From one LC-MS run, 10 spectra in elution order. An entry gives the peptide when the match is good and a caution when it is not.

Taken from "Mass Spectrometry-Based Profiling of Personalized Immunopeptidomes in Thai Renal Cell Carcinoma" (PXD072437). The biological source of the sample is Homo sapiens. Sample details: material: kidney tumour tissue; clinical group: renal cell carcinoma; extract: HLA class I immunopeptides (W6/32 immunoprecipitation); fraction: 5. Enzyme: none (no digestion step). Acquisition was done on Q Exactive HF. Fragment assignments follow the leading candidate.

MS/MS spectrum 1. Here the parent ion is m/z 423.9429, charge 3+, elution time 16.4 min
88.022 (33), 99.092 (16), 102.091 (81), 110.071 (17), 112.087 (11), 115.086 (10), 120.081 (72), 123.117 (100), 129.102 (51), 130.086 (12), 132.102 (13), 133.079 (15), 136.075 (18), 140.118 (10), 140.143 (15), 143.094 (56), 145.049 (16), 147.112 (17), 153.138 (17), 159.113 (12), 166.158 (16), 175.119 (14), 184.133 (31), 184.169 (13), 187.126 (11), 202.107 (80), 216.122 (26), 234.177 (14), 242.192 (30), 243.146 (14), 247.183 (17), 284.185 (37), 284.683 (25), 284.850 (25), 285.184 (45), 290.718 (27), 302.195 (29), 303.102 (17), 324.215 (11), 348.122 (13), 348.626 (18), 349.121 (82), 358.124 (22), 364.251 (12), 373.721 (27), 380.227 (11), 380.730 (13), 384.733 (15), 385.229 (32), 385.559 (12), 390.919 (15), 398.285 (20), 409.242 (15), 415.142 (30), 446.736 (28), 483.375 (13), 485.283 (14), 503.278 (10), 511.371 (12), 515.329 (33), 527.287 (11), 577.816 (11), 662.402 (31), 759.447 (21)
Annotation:
  112.087 imm(R-17)
  120.081 imm(F)
  247.183 b4-18^2+
  380.227 y6^2+
  398.285 b3
  483.375 a4
  511.371 b4
  515.329 y4
  662.402 y5
  759.447 y6
Rank 1: IRKLPFQRLV [likely]; else LRKLPFQRLV [long shot]
The I/L forms fit the peaks equally well.
Measured neutral mass: 1268.807 Da

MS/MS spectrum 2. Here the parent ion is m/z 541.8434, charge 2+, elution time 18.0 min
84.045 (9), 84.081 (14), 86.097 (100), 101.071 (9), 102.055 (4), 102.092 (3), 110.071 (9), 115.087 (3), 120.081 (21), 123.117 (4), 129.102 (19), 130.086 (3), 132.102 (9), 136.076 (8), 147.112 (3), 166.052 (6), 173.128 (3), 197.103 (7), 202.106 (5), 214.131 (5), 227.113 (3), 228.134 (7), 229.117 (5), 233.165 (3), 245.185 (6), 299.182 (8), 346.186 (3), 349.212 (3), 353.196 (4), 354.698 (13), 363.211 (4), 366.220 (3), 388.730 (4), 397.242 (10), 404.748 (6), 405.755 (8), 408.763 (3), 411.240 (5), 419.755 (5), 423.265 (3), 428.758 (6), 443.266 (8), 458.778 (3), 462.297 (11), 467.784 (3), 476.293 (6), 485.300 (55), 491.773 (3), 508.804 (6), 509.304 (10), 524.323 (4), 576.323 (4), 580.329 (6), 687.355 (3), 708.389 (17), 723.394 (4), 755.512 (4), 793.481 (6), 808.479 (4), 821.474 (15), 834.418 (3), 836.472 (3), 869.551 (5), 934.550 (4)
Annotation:
  84.045 imm(Q-17)
  86.097 imm(L/I)
  101.071 imm(Q)
  132.102 y1
  197.103 b2-17
  214.131 b2
  228.134 int NL
  245.185 y2
  299.182 b5^2+
  354.698 b6-17^2+
  363.211 b6^2+
  411.240 b7-17^2+
  419.755 b7^2+
  467.784 b8-17^2+
  476.293 b8^2+
  580.329 b5-17
  708.389 b6-17
  755.512 y6
  821.474 b7-17
  869.551 y7
  934.550 b8-17
Rank 1: GRNLRQLLL [near certain]
Modified residues: none; Species: Homo sapiens; Measured neutral mass: 1081.672 Da; Stretches of unproven order: G1-R2, L4-R5

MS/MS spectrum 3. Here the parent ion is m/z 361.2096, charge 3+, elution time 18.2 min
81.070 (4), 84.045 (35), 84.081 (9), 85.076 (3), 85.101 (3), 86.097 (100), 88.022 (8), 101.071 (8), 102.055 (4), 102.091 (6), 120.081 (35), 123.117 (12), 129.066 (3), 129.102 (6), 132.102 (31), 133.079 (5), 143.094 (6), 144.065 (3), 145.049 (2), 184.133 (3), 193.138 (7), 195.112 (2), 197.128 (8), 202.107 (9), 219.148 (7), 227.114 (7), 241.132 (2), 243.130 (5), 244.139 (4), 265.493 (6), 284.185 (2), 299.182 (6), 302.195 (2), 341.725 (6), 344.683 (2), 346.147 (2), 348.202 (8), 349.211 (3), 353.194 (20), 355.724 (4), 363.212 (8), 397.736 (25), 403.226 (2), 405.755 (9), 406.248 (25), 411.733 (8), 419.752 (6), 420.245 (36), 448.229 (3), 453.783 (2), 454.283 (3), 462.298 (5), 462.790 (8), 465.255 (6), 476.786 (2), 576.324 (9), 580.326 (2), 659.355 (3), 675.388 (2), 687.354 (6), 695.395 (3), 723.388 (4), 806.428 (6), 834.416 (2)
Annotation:
  84.045 imm(Q-17)
  84.081 imm(K-17)
  86.097 imm(L/I)
  101.071 imm(Q)
  120.081 imm(F)
  132.102 y1
  227.114 b2-17
  243.130 y2-17
  244.139 b2
  353.194 b6-18^2+
  363.212 a3
  411.733 b7^2+
  448.229 b4
  576.324 b5
  695.395 a6
  723.388 b6
Rank 1: SRFGKFVQL [near certain]
Modified residues: none; Species: Homo sapiens; Measured neutral mass: 1080.607 Da; Stretches of unproven order: S1-R2, F3-G4

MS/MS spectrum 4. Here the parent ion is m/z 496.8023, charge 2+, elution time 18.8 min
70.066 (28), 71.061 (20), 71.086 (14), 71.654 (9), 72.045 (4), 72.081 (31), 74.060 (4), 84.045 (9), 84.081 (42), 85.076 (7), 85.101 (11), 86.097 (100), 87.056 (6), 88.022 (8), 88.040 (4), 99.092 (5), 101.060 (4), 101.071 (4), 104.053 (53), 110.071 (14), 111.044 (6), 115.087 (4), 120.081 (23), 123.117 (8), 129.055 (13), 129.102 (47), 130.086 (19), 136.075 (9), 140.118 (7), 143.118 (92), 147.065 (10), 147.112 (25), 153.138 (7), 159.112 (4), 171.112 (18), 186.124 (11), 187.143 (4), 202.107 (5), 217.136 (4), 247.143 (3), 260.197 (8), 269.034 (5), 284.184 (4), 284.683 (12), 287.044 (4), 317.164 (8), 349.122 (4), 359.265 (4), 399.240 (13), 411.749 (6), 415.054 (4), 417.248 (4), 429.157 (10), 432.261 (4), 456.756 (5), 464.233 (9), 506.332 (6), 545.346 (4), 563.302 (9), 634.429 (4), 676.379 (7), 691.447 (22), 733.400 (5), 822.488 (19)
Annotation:
  72.081 imm(V)
  84.081 imm(K-17)
  86.097 imm(L/I)
  104.053 imm(M)
  120.081 imm(F)
  129.102 y1-18
  130.086 y1-17
  143.118 a2
  147.112 y1
  171.112 b2
  186.124 int GK
  247.143 int FV
  260.197 y2
  317.164 int MGK
  359.265 y3
  411.749 y7^2+
  432.261 int GKFV
  464.233 int MGKF
  506.332 y4
  634.429 y5
  691.447 y6
  733.400 b7
  822.488 y7
Rank 1: GLMGKFVLK [near certain]
Modified residues: none; Species: Homo sapiens; Measured neutral mass: 991.590 Da; Stretches of unproven order: G1-L2

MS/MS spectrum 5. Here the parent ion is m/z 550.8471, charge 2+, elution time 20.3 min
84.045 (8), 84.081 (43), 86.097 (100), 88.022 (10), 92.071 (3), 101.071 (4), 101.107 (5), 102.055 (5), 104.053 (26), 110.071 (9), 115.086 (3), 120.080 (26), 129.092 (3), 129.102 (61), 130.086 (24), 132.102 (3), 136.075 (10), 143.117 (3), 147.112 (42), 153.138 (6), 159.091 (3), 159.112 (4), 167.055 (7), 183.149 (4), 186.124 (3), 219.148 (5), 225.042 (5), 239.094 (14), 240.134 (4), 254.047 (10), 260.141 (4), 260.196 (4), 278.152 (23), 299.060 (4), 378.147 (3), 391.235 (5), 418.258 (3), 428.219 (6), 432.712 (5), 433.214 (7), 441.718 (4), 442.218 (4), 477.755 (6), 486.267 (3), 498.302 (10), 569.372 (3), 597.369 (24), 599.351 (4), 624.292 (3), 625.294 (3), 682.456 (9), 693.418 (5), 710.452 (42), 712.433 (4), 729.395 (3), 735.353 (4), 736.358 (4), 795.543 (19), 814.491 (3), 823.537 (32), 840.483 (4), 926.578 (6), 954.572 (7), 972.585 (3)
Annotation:
  84.045 imm(E-18)
  84.081 imm(K-17)
  86.097 imm(L/I)
  101.107 imm(K)
  102.055 imm(E)
  104.053 imm(M)
  129.102 y1-18
  130.086 y1-17
  147.112 y1
  260.141 y2-18
  278.152 y2
  391.235 y3
  498.302 b4
  569.372 a5
  597.369 b5
  682.456 a6
  710.452 b6
  795.543 a7
  823.537 b7
  926.578 y8-18
  954.572 b8
Rank 1: RIVEVLLMK [near certain]
Modified residues: none; Measured neutral mass: 1099.680 Da; Stretches of unproven order: R1-E4

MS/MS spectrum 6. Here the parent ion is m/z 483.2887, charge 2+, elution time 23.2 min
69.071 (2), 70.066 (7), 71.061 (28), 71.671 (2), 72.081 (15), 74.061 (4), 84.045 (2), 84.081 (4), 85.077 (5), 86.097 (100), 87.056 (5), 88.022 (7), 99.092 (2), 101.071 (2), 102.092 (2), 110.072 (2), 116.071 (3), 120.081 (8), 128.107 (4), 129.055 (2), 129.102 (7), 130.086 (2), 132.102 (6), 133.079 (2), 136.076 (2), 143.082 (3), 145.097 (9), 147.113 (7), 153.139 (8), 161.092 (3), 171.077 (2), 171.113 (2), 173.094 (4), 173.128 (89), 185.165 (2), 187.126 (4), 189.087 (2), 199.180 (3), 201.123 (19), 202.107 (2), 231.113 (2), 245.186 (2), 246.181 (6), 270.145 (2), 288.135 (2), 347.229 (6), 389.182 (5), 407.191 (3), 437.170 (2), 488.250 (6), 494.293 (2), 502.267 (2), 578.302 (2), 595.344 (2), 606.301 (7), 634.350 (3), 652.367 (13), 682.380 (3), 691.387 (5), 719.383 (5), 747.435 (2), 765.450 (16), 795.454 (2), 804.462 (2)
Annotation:
  72.081 imm(V)
  74.061 imm(T)
  84.081 imm(K-17)
  86.097 imm(L/I)
  120.081 imm(F)
  129.102 y1-18
  130.086 y1-17
  147.113 y1
  171.113 int IG
  173.128 a2
  201.123 b2
  246.181 y2
  347.229 y3
  407.191 int GTFT
  494.293 y4
  595.344 y5
  634.350 y6-18
  652.367 y6
  747.435 y7-18
  765.450 y7
Rank 1: SIIGTFTVK [near certain]
Modified residues: none; Species: Homo sapiens; Measured neutral mass: 964.563 Da; Stretches of unproven order: S1-I2

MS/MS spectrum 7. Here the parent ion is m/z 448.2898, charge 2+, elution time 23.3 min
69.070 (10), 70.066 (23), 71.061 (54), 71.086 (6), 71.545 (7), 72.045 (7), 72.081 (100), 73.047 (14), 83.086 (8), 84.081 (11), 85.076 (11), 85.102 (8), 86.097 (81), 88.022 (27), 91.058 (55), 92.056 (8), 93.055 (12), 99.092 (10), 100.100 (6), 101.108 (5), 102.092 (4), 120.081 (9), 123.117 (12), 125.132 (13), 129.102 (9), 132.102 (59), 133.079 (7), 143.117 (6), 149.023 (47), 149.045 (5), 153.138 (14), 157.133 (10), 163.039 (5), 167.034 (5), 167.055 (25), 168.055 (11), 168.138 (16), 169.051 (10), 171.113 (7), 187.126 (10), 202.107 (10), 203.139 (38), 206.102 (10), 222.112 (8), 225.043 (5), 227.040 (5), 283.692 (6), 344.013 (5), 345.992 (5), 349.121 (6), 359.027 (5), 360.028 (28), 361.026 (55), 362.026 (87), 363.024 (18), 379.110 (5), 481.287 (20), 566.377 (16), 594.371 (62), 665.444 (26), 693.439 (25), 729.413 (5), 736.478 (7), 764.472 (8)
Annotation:
  70.066 imm(P)
  72.081 imm(V)
  86.097 imm(L/I)
  132.102 y1
  203.139 y2
  481.287 b5
  566.377 a6
  594.371 b6
  665.444 a7
  693.439 b7
  736.478 a8
  764.472 b8
Rank 1: GRAPVLVAL [long shot]; else RGVPALVAL [long shot]
Another sequence also explains some of the peaks.
Measured neutral mass: 894.565 Da

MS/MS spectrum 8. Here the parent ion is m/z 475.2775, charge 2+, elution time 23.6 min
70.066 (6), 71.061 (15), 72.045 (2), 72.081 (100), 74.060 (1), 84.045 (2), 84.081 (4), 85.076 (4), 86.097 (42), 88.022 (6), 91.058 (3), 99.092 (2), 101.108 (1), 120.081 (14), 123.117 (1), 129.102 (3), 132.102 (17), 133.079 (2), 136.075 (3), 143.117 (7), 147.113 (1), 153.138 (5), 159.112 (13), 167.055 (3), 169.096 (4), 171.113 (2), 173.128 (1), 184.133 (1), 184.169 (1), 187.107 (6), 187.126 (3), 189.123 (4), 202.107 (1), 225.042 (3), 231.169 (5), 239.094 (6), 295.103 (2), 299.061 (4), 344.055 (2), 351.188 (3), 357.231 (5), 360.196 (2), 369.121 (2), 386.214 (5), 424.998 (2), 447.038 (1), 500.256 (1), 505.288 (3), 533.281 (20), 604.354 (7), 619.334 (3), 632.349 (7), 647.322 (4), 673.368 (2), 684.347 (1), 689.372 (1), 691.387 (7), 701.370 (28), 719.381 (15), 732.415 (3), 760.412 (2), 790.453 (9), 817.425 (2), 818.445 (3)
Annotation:
  72.081 imm(V)
  86.097 imm(L/I)
  120.081 imm(F)
  132.102 y1
  159.112 int VS-28
  169.096 int VS-18
  187.107 int VS
  231.169 y2
  351.188 b7-18^2+
  360.196 b7^2+
  386.214 b4
  505.288 a5
  533.281 b5
  604.354 a6
  632.349 b6
  691.387 a7
  701.370 b7-18
  719.381 b7
  790.453 a8
  818.445 b8
Rank 1: RAASFVSVL [near certain]
Modified residues: none; Species: Homo sapiens; Measured neutral mass: 948.540 Da; Stretches of unproven order: R1-S4

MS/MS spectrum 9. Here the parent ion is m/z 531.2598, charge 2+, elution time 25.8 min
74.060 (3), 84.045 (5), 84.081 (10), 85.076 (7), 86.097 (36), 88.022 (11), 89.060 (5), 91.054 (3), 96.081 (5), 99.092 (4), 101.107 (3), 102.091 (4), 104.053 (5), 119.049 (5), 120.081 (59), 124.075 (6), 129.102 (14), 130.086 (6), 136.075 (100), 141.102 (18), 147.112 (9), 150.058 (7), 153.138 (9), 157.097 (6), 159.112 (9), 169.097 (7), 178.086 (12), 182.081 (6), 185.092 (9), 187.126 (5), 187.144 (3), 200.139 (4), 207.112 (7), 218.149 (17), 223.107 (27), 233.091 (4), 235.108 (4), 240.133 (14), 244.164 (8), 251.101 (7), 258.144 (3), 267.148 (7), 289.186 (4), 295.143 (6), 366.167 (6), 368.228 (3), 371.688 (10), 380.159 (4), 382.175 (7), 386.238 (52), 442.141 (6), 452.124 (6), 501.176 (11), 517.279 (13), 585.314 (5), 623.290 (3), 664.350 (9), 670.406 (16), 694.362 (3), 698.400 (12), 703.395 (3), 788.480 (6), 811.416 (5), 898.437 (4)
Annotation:
  84.081 imm(K-17)
  101.107 imm(K)
  104.053 imm(M)
  120.081 imm(F)
  129.102 y1-18
  130.086 y1-17
  136.075 imm(Y)
  141.102 int PA-28
  147.112 y1
  169.097 int PA
  200.139 y2-18
  207.112 int SF-28
  218.149 y2
  223.107 a2
  233.091 b2-18
  235.108 int SF
  240.133 int PAA
  251.101 b2
  267.148 int FF-28
  289.186 y3
  295.143 int FF
  368.228 y4-18
  380.159 b3-18
  382.175 int SFF
  386.238 y4
  517.279 y5
  664.350 y6
  811.416 y7
Rank 1: YSFFMPAAK [near certain]
Modified residues: none; Species: Homo sapiens; Measured neutral mass: 1060.505 Da; Stretches of unproven order: Y1-S2

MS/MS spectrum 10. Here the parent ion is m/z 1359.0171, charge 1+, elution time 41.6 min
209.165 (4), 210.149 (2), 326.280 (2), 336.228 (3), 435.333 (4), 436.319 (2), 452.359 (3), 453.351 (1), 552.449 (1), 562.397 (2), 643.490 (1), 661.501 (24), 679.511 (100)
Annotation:
  453.351 b4
  661.501 b6-18
  679.511 b6
Rank 1: LLLLLLLLLLLP-(-0.98) [toss-up]
Measured neutral mass: 1358.010 Da